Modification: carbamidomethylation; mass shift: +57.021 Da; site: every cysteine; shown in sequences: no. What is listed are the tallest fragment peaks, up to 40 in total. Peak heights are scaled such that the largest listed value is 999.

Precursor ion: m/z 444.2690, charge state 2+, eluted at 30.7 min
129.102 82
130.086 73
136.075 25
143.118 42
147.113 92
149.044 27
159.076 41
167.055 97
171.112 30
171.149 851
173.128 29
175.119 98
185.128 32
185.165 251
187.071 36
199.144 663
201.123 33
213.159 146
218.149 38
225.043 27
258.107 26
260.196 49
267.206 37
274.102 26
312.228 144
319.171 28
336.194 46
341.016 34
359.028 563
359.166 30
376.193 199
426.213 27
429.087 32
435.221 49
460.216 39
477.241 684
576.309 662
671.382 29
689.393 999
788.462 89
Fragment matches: {"175.119": "y1 +R", "319.171": "y3 +GS", "376.193": "y4 +G", "477.241": "y5 +T", "576.309": "y6 +V", "689.393": "y7 +I", "788.462": "y8 +V", "199.144": "b2 +VV", "312.228": "b3 +I", "359.166": "y4-NH3", "460.216": "y5-NH3", "671.382": "y7-H2O", "336.194": "y7-H2O^2", "171.149": "a2", "159.076": "int TG", "173.128": "int VT-CO", "185.165": "int VI-CO", "201.123": "int VT", "213.159": "int VI"}
Likeliest peptide: VVIVTGGSR
Match confidence: almost certain
Other candidates: none in contention
Modified residues: none; Monoisotopic mass: 886.5236 Da; Precursor mass error: -0.2 ppm; Bond coverage: 7 of 8; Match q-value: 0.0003

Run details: The sample was taken from Marchantia polymorpha. Sample conditions: run type: fraction series; material: thallus with rhizoids; pooled conditions: Tak-1, Tak-2, Mpfer-1, Mpmri-1; extract: strong cation exchange fractionation; fraction: SCX fraction 6. The protease here was trypsin. For these measurements the instrument was Q Exactive Plus and fragmentation was done by HCD.